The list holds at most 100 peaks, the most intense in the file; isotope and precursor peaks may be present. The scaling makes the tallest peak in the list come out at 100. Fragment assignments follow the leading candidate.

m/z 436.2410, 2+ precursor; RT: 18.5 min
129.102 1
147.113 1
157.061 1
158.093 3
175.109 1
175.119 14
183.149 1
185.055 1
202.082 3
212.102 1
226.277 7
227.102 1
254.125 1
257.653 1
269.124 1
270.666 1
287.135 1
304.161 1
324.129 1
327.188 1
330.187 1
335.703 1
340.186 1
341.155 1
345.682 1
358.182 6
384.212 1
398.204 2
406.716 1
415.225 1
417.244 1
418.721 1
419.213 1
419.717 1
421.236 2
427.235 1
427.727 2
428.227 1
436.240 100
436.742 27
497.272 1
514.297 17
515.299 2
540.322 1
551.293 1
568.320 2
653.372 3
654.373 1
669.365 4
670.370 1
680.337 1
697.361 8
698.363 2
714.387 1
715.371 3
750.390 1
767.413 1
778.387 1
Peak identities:
  158.093 y1-NH3
  175.119 y1
  185.055 b2-NH3
  202.082 b2
  257.653 y4^2
  287.135 y2-NH3
  304.161 y2
  327.188 y5-NH3^2
  330.187 a3
  335.703 y5^2
  340.186 PLE internal
  341.155 b3-NH3
  358.182 b3
  384.212 y6-NH3^2
  417.244 y3
  427.235 precursor-H2O^2
  427.727 precursor-NH3^2
  428.227 precursor-NH3^2 iso1
  436.240 precursor^2
  436.742 precursor^2 iso1
  497.272 y4-NH3
  514.297 y4
  515.299 y4 iso1
  540.322 a5
  551.293 b5-NH3
  568.320 b5
  653.372 y5-NH3
  654.373 y5-NH3 iso1
  669.365 a6
  670.370 a6 iso1
  680.337 b6-NH3
  697.361 b6
  698.363 b6 iso1
  767.413 y6-NH3
Candidate: SNRPLER
ID confidence: confident, 99%
PTMs: none
Elemental formula: C35H62N14O12
Precursor mass error: +0.3 ppm
Matched intensity: 87%
Bonds covered: 5 of 6
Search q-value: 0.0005
Protein match: Plectin/eS10 N-terminal domain-containing protein (CHLRE_09g411100v5, A8J4Q3)
Residues: 95-101
Taxon: Chlamydomonas reinhardtii
Observed mass: 870.467 Da
Order not shown by the fragments: S1-N2

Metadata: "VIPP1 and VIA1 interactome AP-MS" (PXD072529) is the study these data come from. The study's record names Synechocystis sp. PCC 6803 and Chlamydomonas reinhardtii. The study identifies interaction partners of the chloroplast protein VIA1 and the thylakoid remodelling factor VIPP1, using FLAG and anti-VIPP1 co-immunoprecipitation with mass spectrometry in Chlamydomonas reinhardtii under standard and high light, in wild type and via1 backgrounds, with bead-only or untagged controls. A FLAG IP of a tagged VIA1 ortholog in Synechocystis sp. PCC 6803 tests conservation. The protease used was trypsin. Frag. method: HCD.